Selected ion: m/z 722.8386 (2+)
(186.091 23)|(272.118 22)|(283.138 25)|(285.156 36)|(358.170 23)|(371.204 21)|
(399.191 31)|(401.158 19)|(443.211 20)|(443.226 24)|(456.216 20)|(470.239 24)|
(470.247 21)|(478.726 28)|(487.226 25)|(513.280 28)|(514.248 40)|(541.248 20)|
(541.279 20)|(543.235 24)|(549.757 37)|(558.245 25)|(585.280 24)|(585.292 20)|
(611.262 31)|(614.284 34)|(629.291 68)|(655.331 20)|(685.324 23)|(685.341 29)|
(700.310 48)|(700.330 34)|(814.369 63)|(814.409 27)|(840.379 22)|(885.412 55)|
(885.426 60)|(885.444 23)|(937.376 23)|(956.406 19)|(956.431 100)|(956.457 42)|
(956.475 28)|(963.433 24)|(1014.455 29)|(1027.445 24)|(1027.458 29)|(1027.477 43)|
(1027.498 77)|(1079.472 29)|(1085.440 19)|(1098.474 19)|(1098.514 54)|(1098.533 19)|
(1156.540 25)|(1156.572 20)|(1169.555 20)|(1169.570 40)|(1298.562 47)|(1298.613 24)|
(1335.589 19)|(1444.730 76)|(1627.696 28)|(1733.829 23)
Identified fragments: 358.170: b4; 487.226: b5; 558.245: b6; 629.291: b7; 814.369: b10; 885.412: b11; 443.211: b11^2; 956.431: b12; 478.726: b12^2; 1027.477: b13; 514.248: b13^2; 1098.514: b14; 549.757: b14^2; 1169.555: b15; 585.280: b15^2; 1298.613: b16; 685.324: b17^2; 611.262: b7-H2O; 541.248: b14-NH3^2; 186.091: AGG internal; 285.156: AAAA internal
Likeliest peptide: GGKDEAAGGAAAAAAEAG (prob. 99%)
Mods: none
Formula: C57H93N19O25
Monoisotopic mass: 1443.6590 Da
Precursor mass error: +2.5 ppm
From protein: Myristoylated alanine-rich C-kinase substrate (MARCKS, P29966)
Position in protein: 191-208
Measured neutral mass: 1443.663 Da

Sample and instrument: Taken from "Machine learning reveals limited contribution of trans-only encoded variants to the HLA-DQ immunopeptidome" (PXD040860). Organism: Homo sapiens. Digestion: none; peptides measured without protease treatment. Mass spectrometer used: TripleTOF 5600.